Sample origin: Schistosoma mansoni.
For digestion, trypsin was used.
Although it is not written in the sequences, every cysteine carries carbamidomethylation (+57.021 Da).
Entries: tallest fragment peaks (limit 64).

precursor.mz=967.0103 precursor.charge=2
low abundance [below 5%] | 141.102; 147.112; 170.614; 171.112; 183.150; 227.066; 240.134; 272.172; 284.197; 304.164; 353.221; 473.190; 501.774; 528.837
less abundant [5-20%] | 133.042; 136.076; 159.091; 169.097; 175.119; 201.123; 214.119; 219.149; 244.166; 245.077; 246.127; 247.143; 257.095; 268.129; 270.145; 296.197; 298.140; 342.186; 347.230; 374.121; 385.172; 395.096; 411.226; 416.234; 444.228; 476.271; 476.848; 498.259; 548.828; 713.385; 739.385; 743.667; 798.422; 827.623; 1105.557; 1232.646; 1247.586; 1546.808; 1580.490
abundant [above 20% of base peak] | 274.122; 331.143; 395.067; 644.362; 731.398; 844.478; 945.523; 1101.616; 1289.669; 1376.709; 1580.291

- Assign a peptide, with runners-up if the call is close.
  LCLGLSGMGVTLSPAELSK
Estimated confidence: 99%

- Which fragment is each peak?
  {"immonium C(cam)": 133.042, "int(PA-28)": 141.102, "y1": 147.112, "int(PA)": 169.097, "int(LG)": 171.112, "int(LS)": 201.123, "a2": 246.127, "b2": 274.122, "int(LGL)": 284.197, "int(PAE)": 298.140, "int(CLG)": 331.143, "y3": 347.230, "int(SPAE)": 385.172, "int(PAEL)": 411.226, "a4": 416.234, "b4": 444.228, "y4": 476.271, "int(PAELS)": 498.259, "y6": 644.362, "y7-18": 713.385, "y7": 731.398, "y8": 844.478, "y9": 945.523, "y11": 1101.616, "y12": 1232.646, "b13": 1289.669, "y14": 1376.709, "y16": 1546.808}

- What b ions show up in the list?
  b2, b4 and b13.

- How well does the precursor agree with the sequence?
  Since the calculated m/z is 967.0103, the error works out to 0.0 ppm.